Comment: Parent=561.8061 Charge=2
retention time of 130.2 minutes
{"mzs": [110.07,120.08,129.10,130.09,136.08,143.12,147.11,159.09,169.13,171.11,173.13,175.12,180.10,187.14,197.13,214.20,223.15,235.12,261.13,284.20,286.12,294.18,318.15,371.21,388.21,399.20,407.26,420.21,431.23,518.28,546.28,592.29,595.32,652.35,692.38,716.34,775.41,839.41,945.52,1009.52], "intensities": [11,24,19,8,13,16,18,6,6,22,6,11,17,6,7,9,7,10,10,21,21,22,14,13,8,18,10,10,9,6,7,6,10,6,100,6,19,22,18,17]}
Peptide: IGIM[Oxidation]PGMIFK (high)
Chemical formula: C52H87N11O12S2 | Theoretical neutral mass: 1121.5977 Da | Precursor mass error: -0.1 ppm | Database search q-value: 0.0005 | Residues the ladder does not order: G6-M7
Peak labels:
  120.08 Imm-F
  129.10 y(1)-H2O+
  130.09 y(1)-NH3+
  143.12 a(2)+
  147.11 y(1)+
  171.11 b(2)+
  261.13 internal IM[Oxidation]
  284.20 b(3)+
  286.12 internal PGM
  294.18 y(2)+
  318.15 internal GIM[Oxidation]
  388.21 y(7)-CH4SO++
  399.20 internal PGMI
  407.26 y(3)+
  420.21 y(7)++
  431.23 b(4)+
  595.32 y(5)+
  652.35 b(7)-CH4SO+
  692.38 y(6)+
  716.34 b(7)+
  775.41 y(7)-CH4SO+
  839.41 y(7)+
  945.52 y(9)-CH4SO+
  1009.52 y(9)+

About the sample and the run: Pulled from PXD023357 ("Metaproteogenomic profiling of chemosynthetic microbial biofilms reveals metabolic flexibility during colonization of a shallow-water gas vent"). Proteolysis was carried out with trypsin.